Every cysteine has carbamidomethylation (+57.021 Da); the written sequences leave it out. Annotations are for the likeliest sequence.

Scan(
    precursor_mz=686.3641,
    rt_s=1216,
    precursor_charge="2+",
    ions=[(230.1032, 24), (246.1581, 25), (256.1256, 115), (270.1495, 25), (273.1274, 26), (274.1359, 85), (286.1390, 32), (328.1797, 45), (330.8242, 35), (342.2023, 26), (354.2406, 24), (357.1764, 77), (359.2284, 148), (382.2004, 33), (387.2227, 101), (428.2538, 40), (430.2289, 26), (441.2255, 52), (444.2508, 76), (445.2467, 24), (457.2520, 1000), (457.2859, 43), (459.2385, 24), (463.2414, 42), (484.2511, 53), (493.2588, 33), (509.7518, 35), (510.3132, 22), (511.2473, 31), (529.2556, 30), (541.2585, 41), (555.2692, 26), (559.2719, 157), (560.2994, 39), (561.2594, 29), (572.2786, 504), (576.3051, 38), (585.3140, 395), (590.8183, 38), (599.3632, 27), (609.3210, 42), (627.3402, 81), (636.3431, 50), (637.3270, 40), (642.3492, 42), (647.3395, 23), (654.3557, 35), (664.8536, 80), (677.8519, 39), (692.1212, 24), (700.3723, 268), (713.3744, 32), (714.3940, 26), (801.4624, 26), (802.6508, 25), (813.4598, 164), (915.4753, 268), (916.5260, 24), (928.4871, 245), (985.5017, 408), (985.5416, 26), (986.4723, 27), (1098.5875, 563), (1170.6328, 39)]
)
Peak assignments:
246.1581: y2 +AR
457.2520: y4 +PN
572.2786: y5 +D
700.3723: y6 +K
813.4598: y7 +L
928.4871: y8 +D
985.5017: y9 +G
493.2588: y9 2+
1098.5875: y10 +L
585.3140: y11 2+ +A
274.1359: b3 +TTA
387.2227: b4 +L
444.2508: b5 +G
559.2719: b6 +D
915.4753: b9 +LKD
484.2511: y9-H2O 2+
576.3051: y11-H2O 2+
627.3402: y12-NH3 2+
256.1256: b3-H2O
541.2585: b6-H2O
654.3557: b7-H2O
555.2692: b11-NH3 2+
359.2284: a4
677.8519: parent-NH3 2+
286.1390: LGD internal
357.1764: ALGD internal
Assignment: TTALGDLKDPNAR (almost certain, 99%)
Elemental formula: C57H98N18O21; Theoretical neutral mass: 1370.7154 Da; Matched intensity: 80%; Backbone bonds with an ion: 9 of 12; Protein: Ubiquinol-cytochrome c reductase iron-sulfur subunit (BruAb1_1532, F8WJT4); Location: 87-99; Species: Brucella abortus; Residues the ladder does not order: P10-N11, A12-R13

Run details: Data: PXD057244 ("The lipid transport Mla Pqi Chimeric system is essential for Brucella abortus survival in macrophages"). The analysed material came from Brucella abortus. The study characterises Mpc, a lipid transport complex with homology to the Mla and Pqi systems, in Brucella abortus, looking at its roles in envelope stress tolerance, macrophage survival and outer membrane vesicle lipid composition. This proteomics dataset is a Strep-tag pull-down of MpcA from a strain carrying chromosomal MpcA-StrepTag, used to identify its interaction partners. Experimental condition: material: cell lysate; extract: Strep-tag affinity pull-down of MpcA (MagStrep XT beads). For digestion, trypsin was used. The experiment used timsTOF Pro as its mass spectrometer.